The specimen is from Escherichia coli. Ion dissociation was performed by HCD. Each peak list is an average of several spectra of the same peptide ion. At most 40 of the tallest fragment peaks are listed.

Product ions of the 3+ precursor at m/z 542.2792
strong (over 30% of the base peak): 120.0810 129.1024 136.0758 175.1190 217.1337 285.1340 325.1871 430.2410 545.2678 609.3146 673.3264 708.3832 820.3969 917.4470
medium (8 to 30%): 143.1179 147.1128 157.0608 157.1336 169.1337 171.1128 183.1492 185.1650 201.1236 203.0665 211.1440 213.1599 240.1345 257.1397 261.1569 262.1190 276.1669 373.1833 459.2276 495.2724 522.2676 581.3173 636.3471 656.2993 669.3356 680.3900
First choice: HFPLNVPFQN[Deamidated]GPTR (prob. 99%)
Elemental formula: C75H109N21O20
Calculated monoisotopic mass: 1623.8158 Da
Explained intensity: 68%
Backbone bonds with an ion: 10 of 13
Source protein: Acyl-coenzyme A dehydrogenase (fadE, Q47146)
Location: 328-341
Order not fixed by the main ion series: H1-F2, P3-L4, G11-P12
What each peak is: y4 430.2410, b5 609.3146, imm F 120.0810, y8 917.4470, b2 285.1340, y6 673.3264, y5 545.2678, b6 708.3832, y1 175.1190, y7 820.3969, internal-PLN 325.1871, a2 257.1397, y2 276.1669, y8 2+ 459.2276, b4 495.2724, y6-NH3 656.2993, internal-PL-CO 183.1492, a6 680.3900, internal-PL 211.1440, a5 581.3173, internal-PFQ 373.1833